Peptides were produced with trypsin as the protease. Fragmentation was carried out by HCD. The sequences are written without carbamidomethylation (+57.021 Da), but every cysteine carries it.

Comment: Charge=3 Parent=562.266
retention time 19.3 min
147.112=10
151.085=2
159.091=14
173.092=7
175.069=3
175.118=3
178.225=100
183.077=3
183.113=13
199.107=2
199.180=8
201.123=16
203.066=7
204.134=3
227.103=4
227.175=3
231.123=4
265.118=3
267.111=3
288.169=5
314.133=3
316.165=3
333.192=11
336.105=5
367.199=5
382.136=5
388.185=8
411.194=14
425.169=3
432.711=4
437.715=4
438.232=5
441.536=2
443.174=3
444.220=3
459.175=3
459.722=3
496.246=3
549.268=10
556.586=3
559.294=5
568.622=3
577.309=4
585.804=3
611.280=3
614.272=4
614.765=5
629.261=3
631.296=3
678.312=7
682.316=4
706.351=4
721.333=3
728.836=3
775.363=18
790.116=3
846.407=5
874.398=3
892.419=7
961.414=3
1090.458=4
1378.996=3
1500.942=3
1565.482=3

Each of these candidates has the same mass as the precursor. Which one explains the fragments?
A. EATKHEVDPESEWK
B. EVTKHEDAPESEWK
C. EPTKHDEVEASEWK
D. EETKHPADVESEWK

It's B: EVTKHEDAPESEWK. Matched b and y ions: 6 for A, 11 for B, 4 for C and 5 for D.

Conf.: 0.99
Fragment matches:
ion	m/z
y1	147.112
y2	333.192
y4	549.268
y5	678.312
y6	775.363
y6++	388.185
y7	846.407
y8	961.414
y9	1090.458
y10++	614.272
y12++	728.836
y2-NH3	316.165
y3-H2O	444.220
b5-H2O	577.309
b6-H2O	706.351
b7-H2O++	411.194
b8-H2O	892.419
a2	201.123
p-NH3+++	556.586
PES internal	314.133
HED internal	382.136
PESEW internal	629.261
Imm-W	159.091